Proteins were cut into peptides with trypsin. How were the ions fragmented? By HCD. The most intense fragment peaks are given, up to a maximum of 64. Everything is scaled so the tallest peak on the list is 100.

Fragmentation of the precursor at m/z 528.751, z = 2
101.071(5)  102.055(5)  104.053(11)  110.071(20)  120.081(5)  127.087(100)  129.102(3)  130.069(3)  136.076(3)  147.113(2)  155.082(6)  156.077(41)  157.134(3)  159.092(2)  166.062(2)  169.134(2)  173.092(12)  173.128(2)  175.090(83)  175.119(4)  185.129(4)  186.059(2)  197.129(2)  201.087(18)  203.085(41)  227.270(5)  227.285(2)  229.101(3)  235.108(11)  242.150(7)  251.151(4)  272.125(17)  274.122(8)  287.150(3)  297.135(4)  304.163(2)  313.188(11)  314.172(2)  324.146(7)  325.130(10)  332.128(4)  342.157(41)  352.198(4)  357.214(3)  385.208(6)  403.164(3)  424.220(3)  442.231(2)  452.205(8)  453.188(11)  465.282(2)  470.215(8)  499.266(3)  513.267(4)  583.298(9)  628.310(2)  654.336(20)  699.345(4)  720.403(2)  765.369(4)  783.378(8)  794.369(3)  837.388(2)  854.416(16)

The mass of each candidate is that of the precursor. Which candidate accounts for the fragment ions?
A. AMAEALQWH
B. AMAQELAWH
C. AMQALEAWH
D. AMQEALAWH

A
b and y ion matches: 10 for A, 6 for B, 4 for C and 4 for D.

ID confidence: confident
Annotation: immonium Q (101.071), immonium E (102.055), immonium M (104.053), immonium H (110.071), y1 (156.077), int. AL-CO (157.134), immonium W (159.092), int. AE-CO (173.092), a2 (175.090), int. AL (185.129), int. AE (201.087), b2 (203.085), int. LQ (242.150), int. AEA (272.125), b3 (274.122), int. ALQ (313.188), int. EAL (314.172), y2-H2O (324.146), int. MAE (332.128), y2 (342.157), int. AEAL (385.208), b4 (403.164), int. EALQ (442.231), y3-H2O (452.205), y3-NH3 (453.188), y3 (470.215), int. ALQW (499.266), y4 (583.298), y5 (654.336), y6-H2O (765.369), y6 (783.378), y7-NH3 (837.388), y7 (854.416)